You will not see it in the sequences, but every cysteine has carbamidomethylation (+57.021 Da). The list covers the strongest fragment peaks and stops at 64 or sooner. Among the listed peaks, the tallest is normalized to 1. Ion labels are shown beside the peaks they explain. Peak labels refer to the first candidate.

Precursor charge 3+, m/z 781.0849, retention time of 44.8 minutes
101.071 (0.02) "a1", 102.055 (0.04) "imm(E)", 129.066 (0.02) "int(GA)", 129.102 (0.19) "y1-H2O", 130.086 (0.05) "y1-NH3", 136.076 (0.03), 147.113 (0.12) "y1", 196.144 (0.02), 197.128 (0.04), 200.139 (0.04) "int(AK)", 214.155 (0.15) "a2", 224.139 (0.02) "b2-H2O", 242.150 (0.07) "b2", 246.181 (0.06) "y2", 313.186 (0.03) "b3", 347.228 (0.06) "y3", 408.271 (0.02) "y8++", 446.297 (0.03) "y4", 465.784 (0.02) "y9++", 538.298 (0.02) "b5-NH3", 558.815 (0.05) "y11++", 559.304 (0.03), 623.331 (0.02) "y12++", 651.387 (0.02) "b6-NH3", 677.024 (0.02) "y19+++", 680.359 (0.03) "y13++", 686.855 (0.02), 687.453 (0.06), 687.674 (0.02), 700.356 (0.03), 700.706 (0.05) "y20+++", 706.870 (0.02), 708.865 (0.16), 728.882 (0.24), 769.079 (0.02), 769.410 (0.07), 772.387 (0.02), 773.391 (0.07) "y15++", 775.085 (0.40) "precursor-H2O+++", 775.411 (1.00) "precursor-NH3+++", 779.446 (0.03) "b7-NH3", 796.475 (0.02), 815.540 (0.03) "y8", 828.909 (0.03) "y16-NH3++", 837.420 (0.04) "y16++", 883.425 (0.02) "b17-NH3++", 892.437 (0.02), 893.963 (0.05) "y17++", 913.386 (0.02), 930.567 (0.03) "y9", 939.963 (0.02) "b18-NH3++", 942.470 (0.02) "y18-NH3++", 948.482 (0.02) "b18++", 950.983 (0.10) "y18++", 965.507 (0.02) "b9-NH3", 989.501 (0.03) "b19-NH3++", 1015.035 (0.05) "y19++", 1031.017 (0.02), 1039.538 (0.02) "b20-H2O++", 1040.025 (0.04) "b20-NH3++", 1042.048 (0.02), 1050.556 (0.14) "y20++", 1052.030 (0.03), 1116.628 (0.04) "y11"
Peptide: QIAKNLQGENEGEDKGAIVTVK (very high)
PTMs: none
Theoretical neutral mass: 2340.2285 Da
Error: +1.9 ppm
Cleavages seen: 15 of 21
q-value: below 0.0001
Order not fixed by the main ion series: Q1-I2, G8-E9, G12-E13, K15-I18

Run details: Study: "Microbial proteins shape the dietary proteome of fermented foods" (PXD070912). Sample details: material: tempeh; extract: SDS lysate, S-Trap tryptic peptides. Proteolysis: trypsin. Which instrument and fragmentation? Orbitrap Exploris 480 and HCD.